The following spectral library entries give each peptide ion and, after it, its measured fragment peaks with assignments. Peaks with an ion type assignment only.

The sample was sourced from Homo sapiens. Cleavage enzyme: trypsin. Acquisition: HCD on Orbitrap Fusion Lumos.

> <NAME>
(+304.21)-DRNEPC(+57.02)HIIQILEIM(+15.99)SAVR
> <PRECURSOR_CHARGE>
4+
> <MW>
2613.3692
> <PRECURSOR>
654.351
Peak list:
1111.647 = 9 <y10-CH4SO>
1047.586 = 9 <y9>
984.591 = 11 <y9-CH4SO 13C>
983.589 = 10 <y9-CH4SO>
934.503 = 16 <y8>
870.504 = 26 <y8-CH4SO>
841.446 = 12 <y14-NH3^2>
821.419 = 24 <y7>
784.904 = 43 <b10^2 13C>
784.403 = 25 <b10^2>
757.421 = 26 <y7-CH4SO>
720.875 = 38 <b9^2 13C>
720.374 = 30 <b9^2>
692.376 = 16 <y6>
664.333 = 42 <b8^2 13C>
663.832 = 39 <b8^2>
628.378 = 18 <y6-CH4SO>
607.791 = 100 <b7^2 13C>
607.289 = 100 <b7^2>
579.292 = 15 <y5>
538.760 = 20 <b6^2>
523.605 = 44 <b10^3 13C>
523.271 = 27 <b10^3>
515.294 = 16 <y9-H2O^2>
480.585 = 7 <b9^3>
443.224 = 15 <b8^3 13C>
442.890 = 13 <b8^3>
432.257 = 14 <y4>
405.195 = 21 <b7^3>
175.119 = 11 <y1>
110.071 = 14 <imm. H>
$$$$
Reliability: near certain